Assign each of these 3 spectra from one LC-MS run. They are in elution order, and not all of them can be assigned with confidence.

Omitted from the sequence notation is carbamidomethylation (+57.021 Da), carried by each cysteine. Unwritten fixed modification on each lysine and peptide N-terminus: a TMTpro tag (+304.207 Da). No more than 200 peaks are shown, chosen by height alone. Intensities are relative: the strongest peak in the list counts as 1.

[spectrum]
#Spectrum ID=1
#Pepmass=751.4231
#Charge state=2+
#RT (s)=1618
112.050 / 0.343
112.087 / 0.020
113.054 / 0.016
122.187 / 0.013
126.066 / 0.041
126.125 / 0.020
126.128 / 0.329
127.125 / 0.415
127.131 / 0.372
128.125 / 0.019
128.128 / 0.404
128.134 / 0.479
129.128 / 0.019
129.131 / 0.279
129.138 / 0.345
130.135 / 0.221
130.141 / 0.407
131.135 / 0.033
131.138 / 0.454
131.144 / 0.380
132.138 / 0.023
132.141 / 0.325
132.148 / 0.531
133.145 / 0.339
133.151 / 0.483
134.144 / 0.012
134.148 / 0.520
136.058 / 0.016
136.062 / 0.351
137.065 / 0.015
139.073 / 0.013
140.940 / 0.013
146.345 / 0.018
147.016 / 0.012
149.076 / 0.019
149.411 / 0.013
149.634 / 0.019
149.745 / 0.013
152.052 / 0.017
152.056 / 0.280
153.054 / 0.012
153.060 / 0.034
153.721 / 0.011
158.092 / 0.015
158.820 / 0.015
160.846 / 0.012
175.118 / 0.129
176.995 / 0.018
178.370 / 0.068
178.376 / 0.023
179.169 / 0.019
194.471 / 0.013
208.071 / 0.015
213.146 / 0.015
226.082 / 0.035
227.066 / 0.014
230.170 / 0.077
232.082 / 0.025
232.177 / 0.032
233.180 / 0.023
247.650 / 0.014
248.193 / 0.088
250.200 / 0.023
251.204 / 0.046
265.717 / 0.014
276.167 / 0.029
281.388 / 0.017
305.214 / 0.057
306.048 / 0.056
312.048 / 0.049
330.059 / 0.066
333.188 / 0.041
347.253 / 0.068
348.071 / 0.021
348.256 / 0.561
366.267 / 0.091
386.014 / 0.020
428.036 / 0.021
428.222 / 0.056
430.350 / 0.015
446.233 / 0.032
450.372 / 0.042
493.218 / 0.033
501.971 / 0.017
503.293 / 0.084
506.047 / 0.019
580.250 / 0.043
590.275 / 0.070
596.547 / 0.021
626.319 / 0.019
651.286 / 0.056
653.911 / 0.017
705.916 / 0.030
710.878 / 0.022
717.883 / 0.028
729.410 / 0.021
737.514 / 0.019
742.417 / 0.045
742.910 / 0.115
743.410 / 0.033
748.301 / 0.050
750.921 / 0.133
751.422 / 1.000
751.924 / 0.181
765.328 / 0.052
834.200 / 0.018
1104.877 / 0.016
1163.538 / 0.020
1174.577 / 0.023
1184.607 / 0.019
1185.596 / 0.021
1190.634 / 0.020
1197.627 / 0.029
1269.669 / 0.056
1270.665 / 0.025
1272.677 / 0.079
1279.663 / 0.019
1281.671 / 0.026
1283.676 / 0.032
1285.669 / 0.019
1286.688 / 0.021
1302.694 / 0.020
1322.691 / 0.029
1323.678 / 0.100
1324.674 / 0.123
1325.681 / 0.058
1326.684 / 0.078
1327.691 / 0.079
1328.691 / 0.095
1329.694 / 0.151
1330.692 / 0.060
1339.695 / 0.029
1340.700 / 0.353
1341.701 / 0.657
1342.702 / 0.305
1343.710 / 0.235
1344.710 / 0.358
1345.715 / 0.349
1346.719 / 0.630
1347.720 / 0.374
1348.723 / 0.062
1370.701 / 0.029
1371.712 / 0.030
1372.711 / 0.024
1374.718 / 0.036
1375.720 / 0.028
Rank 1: KNASCGTR (0.90)
PTMs: only the fixed ones | Molecular formula: C49[13C]14H110N16[15N]4O19S | Protein: Protein transport protein Sec61 subunit beta (Sec61b, Q9CQS8) | Position in protein: 35-42
Assigned peaks: y(1)+ 175.12; y(2)+ 276.17; y(3)+ 333.19; y(4)+ 493.22; y(5)+ 580.25; y(6)+ 651.29; y(7)+ 765.33; b(1)+ 737.51; y(1)-NH3+ 158.09; y(7)-NH3+ 748.30; parent-H2O++ 742.42; parent-NH3++ 742.91; parent++ 751.42; immonium R-NH3 112.09; tag ion 305.21; reporter ion 126.13; reporter ion 126.13; reporter ion 127.13; reporter ion 127.13; reporter ion 128.13; reporter ion 128.13; reporter ion 128.13; reporter ion 129.13; reporter ion 129.13; reporter ion 129.14; reporter ion 130.14; reporter ion 130.14; reporter ion 131.14; reporter ion 131.14; reporter ion 131.14; reporter ion 132.14; reporter ion 132.14; reporter ion 132.15; reporter ion 133.15; reporter ion 133.15; reporter ion 134.14; reporter ion 134.15; parent-NH3++ isotope 743.41; parent++ isotope 751.92

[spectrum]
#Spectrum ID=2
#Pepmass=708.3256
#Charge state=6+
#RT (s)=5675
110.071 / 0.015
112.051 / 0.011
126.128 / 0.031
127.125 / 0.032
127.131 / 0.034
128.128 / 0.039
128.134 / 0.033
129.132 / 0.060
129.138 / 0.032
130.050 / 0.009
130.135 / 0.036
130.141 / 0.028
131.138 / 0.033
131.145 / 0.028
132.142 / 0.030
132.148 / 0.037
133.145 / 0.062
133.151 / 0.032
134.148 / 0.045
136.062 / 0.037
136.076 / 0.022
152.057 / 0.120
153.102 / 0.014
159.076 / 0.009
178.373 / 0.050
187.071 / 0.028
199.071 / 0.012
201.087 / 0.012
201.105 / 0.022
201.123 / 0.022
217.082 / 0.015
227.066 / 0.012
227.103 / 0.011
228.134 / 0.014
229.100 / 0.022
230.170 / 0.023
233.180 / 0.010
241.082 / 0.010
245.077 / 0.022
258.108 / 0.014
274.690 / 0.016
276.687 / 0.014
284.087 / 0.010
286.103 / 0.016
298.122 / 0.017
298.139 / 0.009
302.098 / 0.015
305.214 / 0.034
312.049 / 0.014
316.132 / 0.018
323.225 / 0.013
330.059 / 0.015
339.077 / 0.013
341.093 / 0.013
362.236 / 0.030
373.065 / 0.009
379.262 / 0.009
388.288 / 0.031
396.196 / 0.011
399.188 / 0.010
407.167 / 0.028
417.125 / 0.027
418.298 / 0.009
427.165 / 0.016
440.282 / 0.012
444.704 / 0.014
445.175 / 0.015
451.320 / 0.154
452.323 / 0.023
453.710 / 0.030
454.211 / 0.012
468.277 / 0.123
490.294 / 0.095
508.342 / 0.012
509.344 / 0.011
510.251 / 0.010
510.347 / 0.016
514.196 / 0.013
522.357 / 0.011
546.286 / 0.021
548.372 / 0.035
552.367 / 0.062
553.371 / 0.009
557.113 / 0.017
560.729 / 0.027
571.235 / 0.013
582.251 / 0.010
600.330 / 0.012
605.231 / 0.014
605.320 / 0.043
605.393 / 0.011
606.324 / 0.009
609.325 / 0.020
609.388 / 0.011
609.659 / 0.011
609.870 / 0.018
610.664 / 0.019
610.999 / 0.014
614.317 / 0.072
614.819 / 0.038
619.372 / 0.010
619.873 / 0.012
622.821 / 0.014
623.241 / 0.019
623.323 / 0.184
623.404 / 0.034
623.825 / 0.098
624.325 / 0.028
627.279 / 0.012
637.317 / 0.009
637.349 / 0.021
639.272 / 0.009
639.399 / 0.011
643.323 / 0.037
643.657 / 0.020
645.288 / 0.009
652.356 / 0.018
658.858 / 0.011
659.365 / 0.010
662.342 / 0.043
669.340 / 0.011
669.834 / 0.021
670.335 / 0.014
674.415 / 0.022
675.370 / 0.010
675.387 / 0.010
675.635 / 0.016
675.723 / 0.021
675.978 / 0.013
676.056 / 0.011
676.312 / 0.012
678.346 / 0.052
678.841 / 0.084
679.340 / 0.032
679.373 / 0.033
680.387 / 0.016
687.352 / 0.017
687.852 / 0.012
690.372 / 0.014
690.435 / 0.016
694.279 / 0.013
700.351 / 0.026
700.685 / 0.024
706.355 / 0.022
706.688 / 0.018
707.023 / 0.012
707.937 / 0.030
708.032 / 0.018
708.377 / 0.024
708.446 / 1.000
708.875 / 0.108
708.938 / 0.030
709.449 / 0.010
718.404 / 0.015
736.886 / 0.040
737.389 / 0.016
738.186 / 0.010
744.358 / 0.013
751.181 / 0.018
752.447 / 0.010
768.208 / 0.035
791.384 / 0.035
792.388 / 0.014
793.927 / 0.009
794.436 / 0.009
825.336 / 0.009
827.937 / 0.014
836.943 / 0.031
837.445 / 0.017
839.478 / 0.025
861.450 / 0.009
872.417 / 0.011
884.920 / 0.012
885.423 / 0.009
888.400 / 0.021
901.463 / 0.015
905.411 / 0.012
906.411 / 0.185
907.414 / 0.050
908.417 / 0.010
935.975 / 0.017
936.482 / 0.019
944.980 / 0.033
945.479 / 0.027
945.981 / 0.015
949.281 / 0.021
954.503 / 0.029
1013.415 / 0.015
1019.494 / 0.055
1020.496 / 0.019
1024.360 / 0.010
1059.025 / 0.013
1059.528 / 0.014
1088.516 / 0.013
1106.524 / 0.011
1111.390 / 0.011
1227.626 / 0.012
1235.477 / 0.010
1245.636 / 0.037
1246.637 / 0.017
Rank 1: GQNGEDLSTGGAS[Phospho]PSAEGEPMSESLVQPGHDSEATK (0.55); else GQNGEDLS[Phospho]TGGASPSAEGEPMSESLVQPGHDSEATK (0.15); else GQNGEDLSTGGASPS[Phospho]AEGEPMSESLVQPGHDSEATK (0.10); else GQNGEDLST[Phospho]GGASPSAEGEPMSESLVQPGHDSEATK (0.05)
Protein: Protein HEXIM1 (Hexim1, Q8R409) | Position in protein: 91-126
Assigned peaks (best match): y(1)+ 451.32; y(2)+ 552.37; y(2)++ 276.69; y(3)+ 623.40; y(4)+ 752.45; y(5)+ 839.48; y(6)+ 954.50; y(7)++ 546.29; y(9)+ 1245.64; y(9)++ 623.32; y(10)++ 687.35; y(11)++ 736.89; y(13)++ 836.94; y(14)++ 901.46; y(15)++ 944.98; y(17)++ 1059.03; y(17)+++ 706.36; b(1)+ 362.24; b(2)+ 490.29; y(3)-H2O+ 605.39; y(9)-H2O+ 1227.63; y(9)-H2O++ 614.32; y(10)-H2O++ 678.35; y(10)-NH3++ 678.84; y(13)-H2O++ 827.94; y(15)-H2O++ 935.98; b(6)-NH3+ 888.40; b(8)-NH3+ 1088.52; int. AEG 258.11; int. GED-H2O 284.09; int. PMS-H2O 298.12; int. GED 302.10; int. PMS 316.13; int. PGHD 407.17; int. EPMS 445.18; int. PSAEGE 571.24; int. PGHDSE 623.24; int. PMSESL 645.29; immonium H 110.07; tag ion 305.21; reporter ion 126.13; reporter ion 127.13; reporter ion 127.13; reporter ion 128.13; reporter ion 128.13; reporter ion 129.13; reporter ion 129.14; reporter ion 130.14; reporter ion 130.14; reporter ion 131.14; reporter ion 131.15; reporter ion 132.14; reporter ion 132.15; reporter ion 133.15; reporter ion 133.15; reporter ion 134.15; y(1)+ isotope 452.32; y(2)+ isotope 553.37; y(9)-H2O++ isotope 614.82; y(9)++ isotope 623.83; y(9)++ 2nd isotope 624.33; y(10)-NH3++ isotope 679.34; y(10)++ isotope 687.85; y(17)+++ isotope 706.69; y(17)+++ 2nd isotope 707.02; y(11)++ isotope 737.39; y(13)++ isotope 837.45; y(15)-H2O++ isotope 936.48; y(15)++ isotope 945.48; y(15)++ 2nd isotope 945.98; y(17)++ isotope 1059.53; y(9)+ isotope 1246.64

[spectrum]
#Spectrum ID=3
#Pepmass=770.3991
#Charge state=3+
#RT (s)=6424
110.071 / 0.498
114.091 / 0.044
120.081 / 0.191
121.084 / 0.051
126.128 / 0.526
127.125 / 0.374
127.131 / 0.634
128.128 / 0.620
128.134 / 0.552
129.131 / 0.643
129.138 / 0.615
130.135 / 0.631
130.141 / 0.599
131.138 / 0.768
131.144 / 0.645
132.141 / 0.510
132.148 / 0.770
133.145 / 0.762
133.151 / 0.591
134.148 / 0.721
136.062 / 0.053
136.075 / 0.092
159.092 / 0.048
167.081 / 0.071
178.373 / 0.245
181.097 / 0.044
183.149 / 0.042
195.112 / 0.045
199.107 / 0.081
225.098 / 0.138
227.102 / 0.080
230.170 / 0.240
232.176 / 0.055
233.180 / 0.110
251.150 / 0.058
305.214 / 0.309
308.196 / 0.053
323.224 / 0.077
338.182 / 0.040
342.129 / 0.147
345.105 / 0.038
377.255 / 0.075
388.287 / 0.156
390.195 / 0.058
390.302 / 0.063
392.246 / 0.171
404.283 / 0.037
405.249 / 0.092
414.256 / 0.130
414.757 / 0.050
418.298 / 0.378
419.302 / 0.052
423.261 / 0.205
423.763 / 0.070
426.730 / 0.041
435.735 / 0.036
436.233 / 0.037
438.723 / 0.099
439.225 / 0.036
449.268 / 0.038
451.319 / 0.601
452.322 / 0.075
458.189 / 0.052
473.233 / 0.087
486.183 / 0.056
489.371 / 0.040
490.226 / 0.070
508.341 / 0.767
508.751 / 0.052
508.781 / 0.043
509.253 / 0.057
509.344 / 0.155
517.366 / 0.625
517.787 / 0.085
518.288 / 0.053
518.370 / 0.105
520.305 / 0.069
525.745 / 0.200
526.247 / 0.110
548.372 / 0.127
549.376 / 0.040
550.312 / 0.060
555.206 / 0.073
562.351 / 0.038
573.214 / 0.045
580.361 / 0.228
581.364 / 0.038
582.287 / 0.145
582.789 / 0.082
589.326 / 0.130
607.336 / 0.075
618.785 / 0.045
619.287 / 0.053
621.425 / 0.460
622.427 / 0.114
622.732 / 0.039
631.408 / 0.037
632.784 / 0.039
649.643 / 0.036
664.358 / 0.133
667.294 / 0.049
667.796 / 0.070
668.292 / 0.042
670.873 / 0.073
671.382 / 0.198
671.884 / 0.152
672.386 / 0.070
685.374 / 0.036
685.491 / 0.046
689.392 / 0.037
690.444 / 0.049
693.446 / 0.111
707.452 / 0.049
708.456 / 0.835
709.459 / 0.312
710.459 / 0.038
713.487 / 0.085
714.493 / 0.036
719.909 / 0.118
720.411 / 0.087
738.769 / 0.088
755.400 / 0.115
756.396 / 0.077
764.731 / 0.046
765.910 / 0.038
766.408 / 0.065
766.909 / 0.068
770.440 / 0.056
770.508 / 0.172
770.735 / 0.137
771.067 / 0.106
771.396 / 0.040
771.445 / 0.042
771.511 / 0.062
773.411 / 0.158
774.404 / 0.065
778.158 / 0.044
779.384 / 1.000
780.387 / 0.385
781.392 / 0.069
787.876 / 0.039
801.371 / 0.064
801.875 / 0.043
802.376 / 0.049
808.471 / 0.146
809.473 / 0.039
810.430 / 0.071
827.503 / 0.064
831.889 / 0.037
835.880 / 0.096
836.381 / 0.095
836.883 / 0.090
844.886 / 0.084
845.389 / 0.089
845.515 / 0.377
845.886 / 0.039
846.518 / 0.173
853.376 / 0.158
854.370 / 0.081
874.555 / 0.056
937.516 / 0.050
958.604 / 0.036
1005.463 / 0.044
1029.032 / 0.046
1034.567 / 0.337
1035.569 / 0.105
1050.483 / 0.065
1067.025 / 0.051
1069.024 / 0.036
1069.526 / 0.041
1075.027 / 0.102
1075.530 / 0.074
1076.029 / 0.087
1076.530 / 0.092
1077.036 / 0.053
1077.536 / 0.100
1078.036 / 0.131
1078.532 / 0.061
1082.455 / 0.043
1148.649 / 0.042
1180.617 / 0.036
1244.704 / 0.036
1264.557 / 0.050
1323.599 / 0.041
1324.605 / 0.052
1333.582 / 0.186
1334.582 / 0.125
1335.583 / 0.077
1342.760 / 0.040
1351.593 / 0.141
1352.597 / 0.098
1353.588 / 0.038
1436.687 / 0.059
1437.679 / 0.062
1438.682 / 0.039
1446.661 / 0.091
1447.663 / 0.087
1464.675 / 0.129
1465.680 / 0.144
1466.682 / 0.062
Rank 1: SQS[Phospho]PSPPPLPEDLEK (0.95); else SQSPS[Phospho]PPPLPEDLEK (0.05)
PTMs: phosphorylation on S3 | Molecular formula: C87[13C]14H164N19[15N]4O35P | Protein: Apoptotic chromatin condensation inducer in the nucleus (Acin1, Q9JIX8) | Position in protein: 387-401
Assigned peaks (best match): y(1)+ 451.32; y(2)+ 580.36; y(3)+ 693.45; y(4)+ 808.47; y(5)+ 937.52; y(6)+ 1034.57; y(6)++ 517.79; y(8)+ 1244.70; y(9)++ 671.38; y(10)++ 719.91; b(1)+ 392.25; b(2)+ 520.31; y(2)-H2O+ 562.35; y(6)-H2O++ 508.78; b(3)-H3PO4+ 589.33; b(5)-H3PO4+ 773.41; b(5)-H2O+ 853.38; parent-NH3+++ 764.73; tag ion 305.21; reporter ion 126.13; reporter ion 127.13; reporter ion 127.13; reporter ion 128.13; reporter ion 128.13; reporter ion 129.13; reporter ion 129.14; reporter ion 130.14; reporter ion 130.14; reporter ion 131.14; reporter ion 131.14; reporter ion 132.14; reporter ion 132.15; reporter ion 133.15; reporter ion 133.15; reporter ion 134.15; y(1)+ isotope 452.32; y(6)++ isotope 518.29; y(2)+ isotope 581.36; y(9)++ isotope 671.88; y(9)++ 2nd isotope 672.39; y(10)++ isotope 720.41; y(4)+ isotope 809.47; y(6)+ isotope 1035.57

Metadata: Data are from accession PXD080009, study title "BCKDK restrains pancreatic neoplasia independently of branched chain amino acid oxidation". The sample was obtained from Mus musculus. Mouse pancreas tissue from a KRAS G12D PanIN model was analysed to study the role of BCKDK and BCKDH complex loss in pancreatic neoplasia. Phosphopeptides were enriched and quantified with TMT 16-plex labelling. Conditions of this sample: material: pancreas tissue; extract: phosphopeptide enrichment (Fe-NTA). Enzyme used for proteolysis: trypsin. Mass spectrometer: Orbitrap Fusion Lumos. Fragmentation method: HCD.